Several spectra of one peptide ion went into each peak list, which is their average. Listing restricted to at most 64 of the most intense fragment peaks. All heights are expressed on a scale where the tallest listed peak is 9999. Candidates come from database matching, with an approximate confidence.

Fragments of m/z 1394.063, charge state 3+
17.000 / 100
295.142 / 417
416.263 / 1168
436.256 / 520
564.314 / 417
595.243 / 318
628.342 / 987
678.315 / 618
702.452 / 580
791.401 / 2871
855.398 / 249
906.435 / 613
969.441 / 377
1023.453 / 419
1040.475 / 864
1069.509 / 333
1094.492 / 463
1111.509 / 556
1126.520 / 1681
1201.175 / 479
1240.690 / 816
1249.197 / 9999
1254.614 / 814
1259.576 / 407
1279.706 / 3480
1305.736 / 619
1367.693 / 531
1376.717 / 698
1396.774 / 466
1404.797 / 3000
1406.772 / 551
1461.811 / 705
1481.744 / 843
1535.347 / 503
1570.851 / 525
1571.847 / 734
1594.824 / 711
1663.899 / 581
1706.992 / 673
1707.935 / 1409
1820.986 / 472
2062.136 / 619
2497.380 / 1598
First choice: IFSGSYAENAAFNPTLPPLQGALILLNLKGYDYPDIQR, probability 0.99
PTMs: none; Backbone bonds with an ion: 21 of 37; Protein: Cytidine deaminase (cdd, P0ABF6); Species: Escherichia coli; Order taken from the database: I1-E8, P14-T15, P17-Q20, G21-L23, P34-D35, I36-R38
Assigned peaks: y3 = 416.263; internal PPLQ = 436.256; internal PPLQGA = 564.314; y5 = 628.342; y6 = 791.401; b8 = 855.398; y7 = 906.435; b9 = 969.441; b10-NH3 = 1023.453; b10 = 1040.475; y8 = 1069.509; b11-NH3 = 1094.492; b11 = 1111.509; y9 = 1126.520; y22-NH3^2 = 1240.690; y22^2 = 1249.197; y10 = 1254.614; y23^2 = 1305.736; y11 = 1367.693; y25^2 = 1404.797; y26^2 = 1461.811; y12 = 1481.744; y27^2 = 1535.347; y28^2 = 1570.851; y13 = 1594.824; y14 = 1707.935; y15 = 1820.986; y18 = 2062.136; y22 = 2497.380

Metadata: Sample from Escherichia coli. For these spectra the fragmentation method was HCD.